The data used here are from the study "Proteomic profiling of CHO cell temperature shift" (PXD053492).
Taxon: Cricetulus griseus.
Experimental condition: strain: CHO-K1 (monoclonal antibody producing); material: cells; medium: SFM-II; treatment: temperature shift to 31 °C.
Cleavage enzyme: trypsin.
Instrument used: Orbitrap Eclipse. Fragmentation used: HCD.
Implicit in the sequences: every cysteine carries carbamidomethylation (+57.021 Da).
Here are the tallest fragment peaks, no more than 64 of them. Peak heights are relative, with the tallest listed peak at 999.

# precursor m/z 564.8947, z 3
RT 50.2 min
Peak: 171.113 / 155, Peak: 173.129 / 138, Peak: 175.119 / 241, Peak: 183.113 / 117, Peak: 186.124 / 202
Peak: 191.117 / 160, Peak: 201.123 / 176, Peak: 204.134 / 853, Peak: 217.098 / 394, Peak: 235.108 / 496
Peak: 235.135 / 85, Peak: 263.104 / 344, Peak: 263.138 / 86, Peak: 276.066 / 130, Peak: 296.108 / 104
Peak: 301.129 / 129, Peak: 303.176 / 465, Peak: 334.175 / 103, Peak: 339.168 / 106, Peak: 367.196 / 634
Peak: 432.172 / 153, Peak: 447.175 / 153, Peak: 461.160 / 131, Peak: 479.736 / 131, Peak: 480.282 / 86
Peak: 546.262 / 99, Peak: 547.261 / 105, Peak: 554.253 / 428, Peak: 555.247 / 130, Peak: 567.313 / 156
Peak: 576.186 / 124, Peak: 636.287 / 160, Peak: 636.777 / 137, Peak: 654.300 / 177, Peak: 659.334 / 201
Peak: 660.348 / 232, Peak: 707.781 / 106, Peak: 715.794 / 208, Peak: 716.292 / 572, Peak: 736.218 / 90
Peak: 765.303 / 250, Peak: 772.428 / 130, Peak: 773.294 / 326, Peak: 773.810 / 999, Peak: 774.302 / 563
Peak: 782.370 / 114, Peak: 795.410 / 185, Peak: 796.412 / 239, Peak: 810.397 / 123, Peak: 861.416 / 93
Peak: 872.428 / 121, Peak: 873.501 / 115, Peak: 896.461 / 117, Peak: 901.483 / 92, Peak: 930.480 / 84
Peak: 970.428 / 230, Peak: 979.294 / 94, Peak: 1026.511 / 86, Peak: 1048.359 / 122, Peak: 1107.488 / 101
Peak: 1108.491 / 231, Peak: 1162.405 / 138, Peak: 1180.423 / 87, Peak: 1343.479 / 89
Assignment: FDCYHCNESLYGK
How sure: 0.99
Modified residues: only the fixed ones
Elemental formula: C73H101N19O24S2
Explained intensity: 31%
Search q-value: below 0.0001
Fragment annotation:
Peak: 171.113 / 155 <n/a>, Peak: 173.129 / 138 <n/a>, Peak: 175.119 / 241 <n/a>, Peak: 183.113 / 117 <n/a>, Peak: 186.124 / 202 <y2-H2O+>
Peak: 191.117 / 160 <n/a>, Peak: 201.123 / 176 <n/a>, Peak: 204.134 / 853 <y2+>, Peak: 217.098 / 394 <n/a>, Peak: 235.108 / 496 <a2+>
Peak: 235.135 / 85 <n/a>, Peak: 263.104 / 344 <b2+>, Peak: 263.138 / 86 <n/a>, Peak: 276.066 / 130 <n/a>, Peak: 296.108 / 104 <n/a>
Peak: 301.129 / 129 <n/a>, Peak: 303.176 / 465 <n/a>, Peak: 334.175 / 103 <LYG internal>, Peak: 339.168 / 106 <n/a>, Peak: 367.196 / 634 <y3+>
Peak: 432.172 / 153 <n/a>, Peak: 447.175 / 153 <n/a>, Peak: 461.160 / 131 <CYH internal>, Peak: 479.736 / 131 <n/a>, Peak: 480.282 / 86 <y4+>
Peak: 546.262 / 99 <n/a>, Peak: 547.261 / 105 <n/a>, Peak: 554.253 / 428 <y9++>, Peak: 555.247 / 130 <n/a>, Peak: 567.313 / 156 <y5+>
Peak: 576.186 / 124 <DCYH internal>, Peak: 636.287 / 160 <n/a>, Peak: 636.777 / 137 <n/a>, Peak: 654.300 / 177 <n/a>, Peak: 659.334 / 201 <n/a>
Peak: 660.348 / 232 <n/a>, Peak: 707.781 / 106 <n/a>, Peak: 715.794 / 208 <y11++>, Peak: 716.292 / 572 <n/a>, Peak: 736.218 / 90 <n/a>
Peak: 765.303 / 250 <n/a>, Peak: 772.428 / 130 <n/a>, Peak: 773.294 / 326 <n/a>, Peak: 773.810 / 999 <n/a>, Peak: 774.302 / 563 <n/a>
Peak: 782.370 / 114 <n/a>, Peak: 795.410 / 185 <n/a>, Peak: 796.412 / 239 <n/a>, Peak: 810.397 / 123 <y7+>, Peak: 861.416 / 93 <n/a>
Peak: 872.428 / 121 <n/a>, Peak: 873.501 / 115 <n/a>, Peak: 896.461 / 117 <n/a>, Peak: 901.483 / 92 <n/a>, Peak: 930.480 / 84 <n/a>
Peak: 970.428 / 230 <y8+>, Peak: 979.294 / 94 <n/a>, Peak: 1026.511 / 86 <n/a>, Peak: 1048.359 / 122 <n/a>, Peak: 1107.488 / 101 <y9+>
Peak: 1108.491 / 231 <n/a>, Peak: 1162.405 / 138 <n/a>, Peak: 1180.423 / 87 <n/a>, Peak: 1343.479 / 89 <n/a>